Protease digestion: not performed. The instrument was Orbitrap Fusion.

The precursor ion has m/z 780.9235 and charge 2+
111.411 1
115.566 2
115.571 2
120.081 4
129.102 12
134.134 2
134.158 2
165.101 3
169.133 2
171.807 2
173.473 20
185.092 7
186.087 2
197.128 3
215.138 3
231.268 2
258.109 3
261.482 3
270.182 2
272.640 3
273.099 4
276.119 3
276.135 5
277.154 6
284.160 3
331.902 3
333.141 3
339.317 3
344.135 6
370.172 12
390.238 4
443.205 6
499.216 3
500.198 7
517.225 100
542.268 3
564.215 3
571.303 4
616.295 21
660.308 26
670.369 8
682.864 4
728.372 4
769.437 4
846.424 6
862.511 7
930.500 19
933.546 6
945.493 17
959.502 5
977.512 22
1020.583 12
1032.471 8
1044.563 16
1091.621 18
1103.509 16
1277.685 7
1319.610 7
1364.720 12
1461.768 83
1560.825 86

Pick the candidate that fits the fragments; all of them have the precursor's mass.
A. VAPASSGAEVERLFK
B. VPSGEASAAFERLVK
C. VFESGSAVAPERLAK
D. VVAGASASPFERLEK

B, that is, VPSGEASAAFERLVK.

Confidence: 0.99
Fragment annotation: 120.081 = immonium F, 129.102 = y1-H2O, 169.133 = a2, 197.128 = b2, 258.109 = int(GEA), 284.160 = b3, 682.864 = y13++, 862.511 = y7, 933.546 = y8, 1020.583 = y9, 1091.621 = y10, 1277.685 = y12, 1364.720 = y13, 1461.768 = y14